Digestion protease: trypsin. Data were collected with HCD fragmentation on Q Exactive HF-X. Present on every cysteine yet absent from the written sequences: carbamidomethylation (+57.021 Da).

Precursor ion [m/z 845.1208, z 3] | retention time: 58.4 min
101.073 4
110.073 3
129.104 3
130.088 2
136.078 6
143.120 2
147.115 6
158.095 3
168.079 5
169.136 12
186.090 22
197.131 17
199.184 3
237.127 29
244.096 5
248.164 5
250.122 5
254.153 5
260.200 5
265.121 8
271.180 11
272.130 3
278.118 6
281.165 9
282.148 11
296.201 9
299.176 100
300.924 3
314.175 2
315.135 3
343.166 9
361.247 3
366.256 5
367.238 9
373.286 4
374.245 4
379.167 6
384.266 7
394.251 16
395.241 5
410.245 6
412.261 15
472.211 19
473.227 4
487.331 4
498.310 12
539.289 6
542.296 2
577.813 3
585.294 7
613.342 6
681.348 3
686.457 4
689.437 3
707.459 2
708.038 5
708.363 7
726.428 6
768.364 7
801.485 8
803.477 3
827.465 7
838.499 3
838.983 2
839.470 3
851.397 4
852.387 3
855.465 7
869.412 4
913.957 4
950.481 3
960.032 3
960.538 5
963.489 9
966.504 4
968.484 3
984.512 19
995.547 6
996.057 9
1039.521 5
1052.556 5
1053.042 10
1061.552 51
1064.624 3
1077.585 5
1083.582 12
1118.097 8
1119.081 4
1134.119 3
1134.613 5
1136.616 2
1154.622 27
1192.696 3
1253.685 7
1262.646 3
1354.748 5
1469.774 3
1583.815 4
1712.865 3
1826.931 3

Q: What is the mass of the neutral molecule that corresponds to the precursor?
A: Neutral mass = 3 × (m/z − 1.00728) = 2532.341 Da.

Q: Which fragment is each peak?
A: 147.115 y1; 248.164 y2; 361.247 y3; 498.310 y4; 613.342 y5; 726.428 y6; 855.465 y7; 984.512 y8; 1083.582 y9; 542.296 y9²⁺; 1154.622 y10; 577.813 y10²⁺; 1253.685 y11; 1354.748 y12; 1469.774 y13; 1583.815 y14; 1712.865 y15; 913.957 y16²⁺; 963.489 y17²⁺; 1061.552 y19²⁺; 1118.097 y20²⁺; 186.090 b2; 299.176 b3; 412.261 b4; 707.459 b7; 129.104 y1-H2O; 130.088 y1-NH3; 966.504 y8-H2O; 1136.616 y10-H2O; 1052.556 y19-H2O²⁺; 1053.042 y19-NH3²⁺; 168.079 b2-H2O; 281.165 b3-H2O; 282.148 b3-NH3; 394.251 b4-H2O; 395.241 b4-NH3; 689.437 b7-H2O; 1262.646 b12-H2O; 101.073 a1; 158.095 a2; 271.180 a3; 384.266 a4; 169.136 int. PV-CO; 197.131 int. PV; 244.096 int. NE; 296.201 int. PVV; 343.166 int. VNE; 410.245 int. PVVN; 539.289 int. PVVNE; 110.073 H immonium

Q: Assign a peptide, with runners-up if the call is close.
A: QGIIPVVNENDTVAVEELDHLTK
Assignment confidence: high, 99%
Probably mixed in: TYNYADQAIDAIQHNNVILNLK (3+), giving 260.200 y2; 265.121 b2; 374.245 y3; 379.167 b3; 487.331 y4; 1192.696 y10